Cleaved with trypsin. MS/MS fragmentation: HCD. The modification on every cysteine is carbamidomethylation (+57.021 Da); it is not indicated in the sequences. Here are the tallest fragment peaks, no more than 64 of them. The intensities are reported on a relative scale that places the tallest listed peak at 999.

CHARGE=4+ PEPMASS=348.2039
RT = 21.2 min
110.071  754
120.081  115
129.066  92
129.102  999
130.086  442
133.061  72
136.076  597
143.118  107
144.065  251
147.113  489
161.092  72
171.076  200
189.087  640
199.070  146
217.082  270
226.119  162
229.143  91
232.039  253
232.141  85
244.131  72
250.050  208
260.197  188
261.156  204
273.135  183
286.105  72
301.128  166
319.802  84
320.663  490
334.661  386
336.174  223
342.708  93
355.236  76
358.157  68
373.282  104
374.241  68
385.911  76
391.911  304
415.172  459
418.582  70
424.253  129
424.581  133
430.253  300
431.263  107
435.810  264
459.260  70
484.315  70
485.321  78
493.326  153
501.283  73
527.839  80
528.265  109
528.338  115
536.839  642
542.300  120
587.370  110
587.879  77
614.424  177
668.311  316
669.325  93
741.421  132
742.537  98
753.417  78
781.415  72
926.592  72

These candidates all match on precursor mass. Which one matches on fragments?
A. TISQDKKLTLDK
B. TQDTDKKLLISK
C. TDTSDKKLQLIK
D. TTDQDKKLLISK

C, i.e. TDTSDKKLQLIK.

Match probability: 0.99
Matched peaks:
147.113 y1 +K
260.197 y2 +I
373.282 y3 +L
614.424 y5 +LQ
435.810 y7^2 +KK
493.326 y8^2 +D
536.839 y9^2 +S
391.911 y10^3 +T
430.253 y11^3 +D
217.082 b2 +TD
129.102 y1-H2O
130.086 y1-NH3
484.315 y4-NH3
527.839 y9-H2O^2
199.070 b2-H2O
189.087 a2
355.236 int LQL
459.260 int SDKK